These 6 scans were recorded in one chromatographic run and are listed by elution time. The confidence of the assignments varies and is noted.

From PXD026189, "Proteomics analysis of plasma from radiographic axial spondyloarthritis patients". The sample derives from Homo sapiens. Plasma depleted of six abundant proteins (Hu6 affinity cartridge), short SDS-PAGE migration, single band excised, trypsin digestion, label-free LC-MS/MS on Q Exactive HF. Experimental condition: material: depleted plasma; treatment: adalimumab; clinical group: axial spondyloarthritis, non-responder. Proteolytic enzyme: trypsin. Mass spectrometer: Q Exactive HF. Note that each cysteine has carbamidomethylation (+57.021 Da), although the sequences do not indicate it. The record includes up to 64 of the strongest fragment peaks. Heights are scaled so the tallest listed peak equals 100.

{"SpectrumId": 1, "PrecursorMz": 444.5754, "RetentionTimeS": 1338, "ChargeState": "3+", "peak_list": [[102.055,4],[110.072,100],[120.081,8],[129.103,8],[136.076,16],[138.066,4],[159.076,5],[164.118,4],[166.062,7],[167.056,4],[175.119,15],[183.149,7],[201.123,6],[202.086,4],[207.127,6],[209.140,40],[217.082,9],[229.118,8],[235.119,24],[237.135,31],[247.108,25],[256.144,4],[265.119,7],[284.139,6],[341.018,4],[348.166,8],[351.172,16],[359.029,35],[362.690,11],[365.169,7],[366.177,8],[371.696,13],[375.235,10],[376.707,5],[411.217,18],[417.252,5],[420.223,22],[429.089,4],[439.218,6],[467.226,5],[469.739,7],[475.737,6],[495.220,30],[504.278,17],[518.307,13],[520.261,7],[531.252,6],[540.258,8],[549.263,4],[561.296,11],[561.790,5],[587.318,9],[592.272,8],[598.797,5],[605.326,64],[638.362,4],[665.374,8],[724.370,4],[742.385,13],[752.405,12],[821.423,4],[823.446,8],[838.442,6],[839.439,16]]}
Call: IPPWEAPKEHK - 25%
Peak labels:
102.055 Imm-E
110.072 Imm-H
129.103 y1-18
183.149 a2
411.217 y7-17^2+
561.296 y9^2+
638.362 y5
821.423 y7-17
838.442 y7

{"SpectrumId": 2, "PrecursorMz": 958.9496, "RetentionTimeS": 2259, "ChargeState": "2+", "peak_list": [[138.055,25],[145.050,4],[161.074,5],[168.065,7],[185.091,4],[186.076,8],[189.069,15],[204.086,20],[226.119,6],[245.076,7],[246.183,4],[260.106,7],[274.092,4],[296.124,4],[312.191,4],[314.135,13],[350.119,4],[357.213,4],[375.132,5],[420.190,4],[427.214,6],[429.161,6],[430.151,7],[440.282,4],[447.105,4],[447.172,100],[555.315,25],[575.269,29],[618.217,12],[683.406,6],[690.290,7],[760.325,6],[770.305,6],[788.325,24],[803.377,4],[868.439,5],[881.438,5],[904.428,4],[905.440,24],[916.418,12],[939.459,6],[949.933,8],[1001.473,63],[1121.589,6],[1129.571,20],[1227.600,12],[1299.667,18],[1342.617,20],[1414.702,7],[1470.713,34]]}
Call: GMADQDGLKPTIDKPSED - 99%
Peak labels:
161.074 a2
185.091 internal PS
189.069 b2
245.076 y2-18
260.106 b3
296.124 internal PSE-18
312.191 internal PTI
314.135 internal PSE
350.119 y3
357.213 internal IDK
375.132 b4
427.214 internal PTID
429.161 y4-18
440.282 internal LKPT
447.172 y4
555.315 internal PTIDK
575.269 y5
618.217 b6
690.290 y6
760.325 a8
770.305 b8-18
788.325 b8
803.377 y7
904.428 y8
916.418 b9
949.933 precursor-18^2+
1001.473 y9
1129.571 y10
1227.600 b12
1299.667 y12
1342.617 b13
1414.702 y13
1470.713 b14

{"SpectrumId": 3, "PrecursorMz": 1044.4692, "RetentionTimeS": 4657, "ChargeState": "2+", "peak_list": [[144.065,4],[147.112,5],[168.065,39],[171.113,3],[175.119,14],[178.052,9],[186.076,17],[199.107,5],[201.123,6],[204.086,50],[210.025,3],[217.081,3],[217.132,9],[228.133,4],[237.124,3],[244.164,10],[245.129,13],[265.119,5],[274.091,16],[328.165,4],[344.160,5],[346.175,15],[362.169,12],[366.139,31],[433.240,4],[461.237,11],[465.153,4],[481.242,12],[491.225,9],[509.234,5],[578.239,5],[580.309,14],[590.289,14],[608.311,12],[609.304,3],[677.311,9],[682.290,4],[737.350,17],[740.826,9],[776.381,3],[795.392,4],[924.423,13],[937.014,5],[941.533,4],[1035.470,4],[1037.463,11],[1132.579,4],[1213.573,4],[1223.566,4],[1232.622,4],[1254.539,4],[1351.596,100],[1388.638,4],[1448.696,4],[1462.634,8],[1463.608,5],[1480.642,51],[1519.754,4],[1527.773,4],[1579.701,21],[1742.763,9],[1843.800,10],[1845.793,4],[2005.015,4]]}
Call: FPTYVEPTNDEICEAFR - 99%
Peak labels:
171.113 internal PT-28
175.119 y1
199.107 internal PT
217.132 a2
237.124 internal TY-28
245.129 b2
265.119 internal TY
328.165 b3-18
344.160 internal PTY-18
346.175 b3
362.169 internal PTY
461.237 internal PTYV
481.242 a4
491.225 b4-18
509.234 b4
580.309 a5
590.289 b5-18
608.311 b5
682.290 y5
737.350 b6
740.826 y12^2+
795.392 y6
924.423 y7
1035.470 precursor-18^2+
1254.539 y10
1351.596 y11
1388.638 b12-18
1462.634 y12-18
1463.608 y12-17
1480.642 y12
1579.701 y13
1742.763 y14
1843.800 y15

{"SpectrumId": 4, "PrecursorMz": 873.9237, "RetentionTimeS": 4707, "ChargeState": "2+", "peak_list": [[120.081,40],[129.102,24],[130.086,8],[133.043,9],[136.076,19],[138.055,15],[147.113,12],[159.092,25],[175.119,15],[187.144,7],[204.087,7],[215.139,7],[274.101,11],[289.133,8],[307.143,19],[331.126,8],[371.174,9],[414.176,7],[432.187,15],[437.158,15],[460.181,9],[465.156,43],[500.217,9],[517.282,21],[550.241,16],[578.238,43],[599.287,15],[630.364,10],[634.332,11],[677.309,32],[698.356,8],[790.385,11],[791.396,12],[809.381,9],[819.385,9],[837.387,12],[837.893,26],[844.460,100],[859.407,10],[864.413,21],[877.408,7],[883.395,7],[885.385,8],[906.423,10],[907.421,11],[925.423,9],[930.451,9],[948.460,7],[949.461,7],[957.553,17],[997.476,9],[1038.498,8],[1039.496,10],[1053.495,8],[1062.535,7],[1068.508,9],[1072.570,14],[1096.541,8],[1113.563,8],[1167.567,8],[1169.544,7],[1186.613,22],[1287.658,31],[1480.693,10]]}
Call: TDGWTNDIPICEVVK - 99%
Peak labels:
129.102 y1-18
130.086 y1-17
133.043 Imm-C(cam)
147.113 y1
159.092 Imm-W
274.101 b3
331.126 internal TND
371.174 internal PIC
432.187 a4
460.181 b4
500.217 internal PICE
599.287 internal PICEV
698.356 internal PICEVV
844.460 y7
957.553 y8
1072.570 y9
1186.613 y10
1287.658 y11

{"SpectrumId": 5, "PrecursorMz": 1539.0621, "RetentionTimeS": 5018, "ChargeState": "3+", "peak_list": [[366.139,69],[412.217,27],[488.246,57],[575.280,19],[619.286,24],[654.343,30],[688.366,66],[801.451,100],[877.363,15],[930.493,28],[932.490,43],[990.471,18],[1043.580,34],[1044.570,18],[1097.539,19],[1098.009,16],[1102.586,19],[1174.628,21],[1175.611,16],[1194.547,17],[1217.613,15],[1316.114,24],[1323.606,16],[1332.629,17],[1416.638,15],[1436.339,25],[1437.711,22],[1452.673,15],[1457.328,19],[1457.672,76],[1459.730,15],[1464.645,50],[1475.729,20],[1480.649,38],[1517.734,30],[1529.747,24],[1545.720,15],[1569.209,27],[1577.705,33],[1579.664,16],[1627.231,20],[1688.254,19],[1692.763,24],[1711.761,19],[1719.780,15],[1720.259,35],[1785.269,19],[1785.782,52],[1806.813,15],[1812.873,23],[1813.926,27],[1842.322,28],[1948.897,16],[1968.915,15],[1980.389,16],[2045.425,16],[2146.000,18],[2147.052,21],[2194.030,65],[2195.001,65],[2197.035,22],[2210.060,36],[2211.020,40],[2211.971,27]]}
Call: LEPGKEYLIM[+15.9949]GLDGATYDLEGHPQ[+0.9840]YLLDSNSWIEEMPSER picked at isotope +2 - 65%; LEPGKEYLIM[+15.9949]GLDGATYDLEGHPQYLLDSNSWIEEMPSER picked at isotope +3 - 20%
Either deamidation, or the instrument picked a heavier isotope.
Peak labels (best match):
412.217 internal EPGK
488.246 y4
575.280 internal PGKEY
619.286 y5
654.343 b6
688.366 internal PGKEYL
877.363 y7
930.493 b8
990.471 y8
1043.580 b9
1098.009 y18^2+
1316.114 y22^2+
1452.673 b26-17^2+
1457.672 y38^3+
1464.645 y12
1475.729 b13
1517.734 b27^2+
1579.664 y13
1627.231 y28^2+
1692.763 y14
1785.782 y31^2+
1842.322 y32^2+
1968.915 y16
1980.389 y34^2+
2195.001 y18
2211.020 b39-18^2+

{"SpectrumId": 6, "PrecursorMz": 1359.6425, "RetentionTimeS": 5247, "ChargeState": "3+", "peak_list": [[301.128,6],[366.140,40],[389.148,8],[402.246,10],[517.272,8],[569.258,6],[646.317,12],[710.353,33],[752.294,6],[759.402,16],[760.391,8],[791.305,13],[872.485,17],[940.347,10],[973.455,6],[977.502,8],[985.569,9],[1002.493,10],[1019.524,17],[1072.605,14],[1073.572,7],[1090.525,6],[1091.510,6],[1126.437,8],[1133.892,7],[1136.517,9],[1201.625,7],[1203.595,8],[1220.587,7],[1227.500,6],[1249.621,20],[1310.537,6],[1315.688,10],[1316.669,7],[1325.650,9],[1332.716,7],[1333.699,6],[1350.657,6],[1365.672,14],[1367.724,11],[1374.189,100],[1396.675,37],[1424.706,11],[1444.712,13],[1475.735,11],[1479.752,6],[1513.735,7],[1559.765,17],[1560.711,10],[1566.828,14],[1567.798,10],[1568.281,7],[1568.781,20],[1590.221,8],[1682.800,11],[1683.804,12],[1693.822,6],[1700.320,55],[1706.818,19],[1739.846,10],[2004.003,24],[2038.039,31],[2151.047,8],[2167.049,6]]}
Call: EAYCLDGMWTTPPLCLEPCTLSFTEMEKNNLLLK picked at isotope +2 - 90%
Peak labels:
389.148 internal CLD
710.353 internal PPLCLE
752.294 b6
791.305 b7-18
940.347 b8
1019.524 y17^2+
1126.437 b9
1220.587 y20^2+
1227.500 b10
1310.537 b11-18
1315.688 y11-17
1316.669 y22-18^2+
1325.650 y22^2+
1332.716 y11
1365.672 y23-17^2+
1374.189 y23^2+
1424.706 y24^2+
1559.765 y26-17^2+
1566.828 y13
1568.281 y26^2+
1568.781 y26^2+ isotope
2038.039 y17
2167.049 y18